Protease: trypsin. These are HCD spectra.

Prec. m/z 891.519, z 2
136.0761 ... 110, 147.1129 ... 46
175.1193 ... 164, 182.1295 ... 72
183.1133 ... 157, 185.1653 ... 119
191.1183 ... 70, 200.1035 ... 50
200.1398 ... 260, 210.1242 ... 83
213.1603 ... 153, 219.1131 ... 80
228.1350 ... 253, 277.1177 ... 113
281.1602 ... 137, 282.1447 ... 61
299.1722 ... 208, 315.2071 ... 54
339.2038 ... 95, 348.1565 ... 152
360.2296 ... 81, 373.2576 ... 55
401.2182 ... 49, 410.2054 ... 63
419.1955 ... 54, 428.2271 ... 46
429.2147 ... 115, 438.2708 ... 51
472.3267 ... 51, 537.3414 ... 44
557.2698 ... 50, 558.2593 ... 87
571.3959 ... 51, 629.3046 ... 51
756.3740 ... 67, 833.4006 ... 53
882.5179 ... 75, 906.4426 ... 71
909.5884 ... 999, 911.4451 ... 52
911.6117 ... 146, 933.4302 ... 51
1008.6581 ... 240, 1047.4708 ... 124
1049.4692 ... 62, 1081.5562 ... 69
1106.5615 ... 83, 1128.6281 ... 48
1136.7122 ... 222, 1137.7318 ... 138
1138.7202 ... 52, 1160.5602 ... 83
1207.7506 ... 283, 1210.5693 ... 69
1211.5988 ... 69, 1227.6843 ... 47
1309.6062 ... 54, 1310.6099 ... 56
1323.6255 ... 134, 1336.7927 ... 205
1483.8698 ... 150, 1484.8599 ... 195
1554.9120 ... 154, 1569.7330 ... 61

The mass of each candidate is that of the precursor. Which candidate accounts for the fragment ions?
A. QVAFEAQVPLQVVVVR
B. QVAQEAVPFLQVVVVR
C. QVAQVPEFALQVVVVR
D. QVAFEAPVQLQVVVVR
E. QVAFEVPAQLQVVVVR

A, QVAFEAQVPLQVVVVR. Matched b and y fragment ions: 13 for A, 8 for B, 8 for C, 11 for D and 10 for E.

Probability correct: 99%
Labelled peaks: 175.1193 y1; 373.2576 y3; 472.3267 y4; 571.3959 y5; 909.5884 y8; 1008.6581 y9; 1136.7122 y10; 1207.7506 y11; 1336.7927 y12; 1483.8698 y13; 1554.9120 y14; 228.1350 b2; 299.1722 b3; 210.1242 b2-H2O; 281.1602 b3-H2O; 282.1447 b3-NH3; 428.2271 b4-H2O; 429.2147 b4-NH3; 557.2698 b5-H2O; 558.2593 b5-NH3; 629.3046 b6-NH3; 756.3740 b7-H2O; 200.1398 a2; 882.5179 precursor-H2O^2+; 191.1183 AF-CO internal; 200.1035 AQ internal; 219.1131 AF internal; 277.1177 FE internal; 339.2038 PLQ internal; 348.1565 AFE internal; 419.1955 AFEA internal; 438.2708 QVPL internal; 537.3414 PLQVV internal